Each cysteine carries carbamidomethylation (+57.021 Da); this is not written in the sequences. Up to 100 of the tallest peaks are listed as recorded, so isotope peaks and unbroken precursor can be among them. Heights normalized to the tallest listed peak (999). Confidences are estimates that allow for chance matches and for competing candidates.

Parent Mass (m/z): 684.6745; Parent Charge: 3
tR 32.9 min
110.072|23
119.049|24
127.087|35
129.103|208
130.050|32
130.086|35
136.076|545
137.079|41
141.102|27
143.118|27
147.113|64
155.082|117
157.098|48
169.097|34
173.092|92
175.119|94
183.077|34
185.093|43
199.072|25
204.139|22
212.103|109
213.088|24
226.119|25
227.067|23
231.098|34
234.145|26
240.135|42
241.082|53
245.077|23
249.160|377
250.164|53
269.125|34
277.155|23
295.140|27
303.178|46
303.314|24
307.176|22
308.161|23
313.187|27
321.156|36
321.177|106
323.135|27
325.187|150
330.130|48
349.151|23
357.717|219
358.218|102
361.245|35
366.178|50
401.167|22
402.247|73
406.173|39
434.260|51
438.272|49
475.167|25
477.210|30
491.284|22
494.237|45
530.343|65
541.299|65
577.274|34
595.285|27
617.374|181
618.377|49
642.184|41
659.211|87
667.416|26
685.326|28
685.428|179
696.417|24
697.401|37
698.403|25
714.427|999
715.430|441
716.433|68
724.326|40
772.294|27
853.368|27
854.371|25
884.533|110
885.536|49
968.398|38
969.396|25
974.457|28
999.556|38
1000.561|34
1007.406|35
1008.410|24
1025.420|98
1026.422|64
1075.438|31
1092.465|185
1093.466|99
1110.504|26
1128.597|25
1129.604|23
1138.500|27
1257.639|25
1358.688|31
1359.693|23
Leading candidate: EAPGPNGATEEDGIPSKVQR
Probability correct: 0.99
PTMs: none
Precursor error: +4.7 ppm
Explained intensity: 44%
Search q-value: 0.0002
Protein match: Choline-phosphate cytidylyltransferase A (Pcyt1a, P49586)
Species: Mus musculus
Measured neutral mass: 2051.002 Da
Marked peaks: 173.092 (a2), 175.119 (y1), 183.077 (b2-H2O), 226.119 (internal APG), 269.125 (internal GPN), 303.178 (y2), 313.187 (internal PSK), 357.717 (y6(2+)), 358.218 (y6(2+) 13C), 366.178 (internal PGPN), 402.247 (y3), 434.260 (y8-NH3(2+)), 475.167 (internal TEED), 494.237 (internal PGPNGA), 530.343 (y4), 617.374 (y5), 618.377 (y5 13C), 696.417 (y6-H2O), 697.401 (y6-NH3), 698.403 (y6-NH3 13C), 714.427 (y6), 715.430 (y6 13C), 716.433 (y6 13C2), 884.533 (y8), 885.536 (y8 13C), 999.556 (y9), 1000.561 (y9 13C), 1128.597 (y10), 1129.604 (y10 13C), 1257.639 (y11), 1358.688 (y12), 1359.693 (y12 13C)

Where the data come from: The sample under study is from Mus musculus. The sample: strain: C57BL/6J; material: isolated lung alveolar type 2 cells; genotype: Sftpc I73T knock-in with Emc3 deletion in AT2 cells (I73T/CreERT;Emc3 flox/flox). The proteins underwent trypsin digestion. Spectra were recorded on Q Exactive HF using HCD fragmentation.